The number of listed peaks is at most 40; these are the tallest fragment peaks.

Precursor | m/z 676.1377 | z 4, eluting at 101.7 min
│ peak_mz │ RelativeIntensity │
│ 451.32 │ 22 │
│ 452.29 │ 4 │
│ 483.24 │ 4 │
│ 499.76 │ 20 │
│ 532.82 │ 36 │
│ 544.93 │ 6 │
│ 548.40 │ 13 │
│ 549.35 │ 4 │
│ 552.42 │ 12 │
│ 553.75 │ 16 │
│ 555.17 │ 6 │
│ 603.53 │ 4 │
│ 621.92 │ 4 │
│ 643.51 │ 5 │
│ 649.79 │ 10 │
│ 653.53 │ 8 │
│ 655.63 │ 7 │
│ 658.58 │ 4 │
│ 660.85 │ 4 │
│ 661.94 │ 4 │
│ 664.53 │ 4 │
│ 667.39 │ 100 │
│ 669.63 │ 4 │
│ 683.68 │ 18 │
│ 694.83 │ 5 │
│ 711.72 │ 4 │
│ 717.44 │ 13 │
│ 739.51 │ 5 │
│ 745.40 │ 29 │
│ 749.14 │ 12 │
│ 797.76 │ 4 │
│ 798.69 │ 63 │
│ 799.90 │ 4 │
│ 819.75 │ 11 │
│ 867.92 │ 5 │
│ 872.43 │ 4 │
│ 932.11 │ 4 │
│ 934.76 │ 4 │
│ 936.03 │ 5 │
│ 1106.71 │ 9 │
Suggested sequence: [+304.2071]-M[+15.9949]QVGGDGVK[+304.2071]VPGIDATTK[+304.2071] - 99%
Chemical formula: C99[13C]21H204N24[15N]6O36S
Precursor mass error: -3.1 ppm
Intensity explained: 39%
Bond coverage: 7 of 17
Protein: Neuroblast differentiation-associated protein AHNAK (AHNAK, Q09666)
Location: 5338-5355
Species: Homo sapiens
Observed mass: 2700.522 Da
Ions assigned: 798.69 (b10^2+) | 532.82 (b8^2+) | 451.32 (y1) | 553.75 (y8^2+) | 552.42 (y2) | 749.14 (b9^2+) | 819.75 (y10^2+) | 1106.71 (y8) | 653.53 (y3) | 932.11 (b13^2+) | 603.53 (y9^2+)

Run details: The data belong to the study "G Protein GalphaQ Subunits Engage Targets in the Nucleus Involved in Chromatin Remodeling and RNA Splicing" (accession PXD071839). The specimen is from Homo sapiens. Recorded for this sample: strain: HEK293A; material: cells; extract: streptavidin pulldown of biotinylated proteins; multiplexed conditions: Galphaq(Q209L)-TurboID, Galphaq(wild type)-TurboID, TurboID-CaaX control. The enzyme used for digestion was trypsin. Recorded with CID fragmentation (instrument: Orbitrap Fusion). MS2 resolution: low (0.5 m/z tolerance).